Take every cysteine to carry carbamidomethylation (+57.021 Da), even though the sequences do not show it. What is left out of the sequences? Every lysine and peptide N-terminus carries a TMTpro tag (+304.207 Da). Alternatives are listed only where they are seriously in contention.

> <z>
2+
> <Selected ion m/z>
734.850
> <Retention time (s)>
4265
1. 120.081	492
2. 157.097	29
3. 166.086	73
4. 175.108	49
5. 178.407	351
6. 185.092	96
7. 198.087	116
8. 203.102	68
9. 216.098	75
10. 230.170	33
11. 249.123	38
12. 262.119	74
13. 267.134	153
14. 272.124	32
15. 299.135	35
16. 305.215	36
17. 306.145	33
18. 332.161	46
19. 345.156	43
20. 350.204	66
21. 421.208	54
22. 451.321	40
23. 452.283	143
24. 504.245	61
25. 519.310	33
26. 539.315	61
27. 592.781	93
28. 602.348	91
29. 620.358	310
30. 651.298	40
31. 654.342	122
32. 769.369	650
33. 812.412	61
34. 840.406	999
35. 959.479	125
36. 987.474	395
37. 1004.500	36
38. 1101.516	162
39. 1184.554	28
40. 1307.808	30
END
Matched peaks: {"840.406": "b5", "769.369": "b4", "120.081": "F immonium", "987.474": "b6", "1101.516": "b7", "267.134": "y2", "452.283": "b1", "959.479": "a6", "654.342": "b3", "198.087": "int. NT-H2O", "185.092": "int. TT-H2O", "216.098": "int. NT", "262.119": "int. FN", "166.086": "y1", "203.102": "int. TT", "812.412": "a5", "539.315": "b2", "175.108": "int. TT-CO", "249.123": "y2-H2O", "305.215": "cleaved tag", "1184.554": "b8-H2O"}
ID: FSDDAFNTTF (high, 99%)
Modifications: only the fixed ones; Calculated monoisotopic mass: 1467.6843 Da; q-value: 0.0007; From protein: Ras-related protein Rab-10 (RAB10, P61026); Protein positions: 29-38; Cleavage: one end was not made by the enzyme; Order taken from the database: none

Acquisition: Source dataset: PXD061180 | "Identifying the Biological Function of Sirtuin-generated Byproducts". The origin of the sample is Homo sapiens. Sample conditions: strain: HCT116; material: cell lysate; extract: soluble fraction after 48-58 °C heat gradient; multiplexed treatments: water control, O-acetyl-ADP-ribose, ADP-ribose, nicotinamide, NAD, AMP (1 mM each). The protein sample was treated with trypsin for digestion. Note that the data were acquired on Orbitrap Fusion Lumos with HCD fragmentation.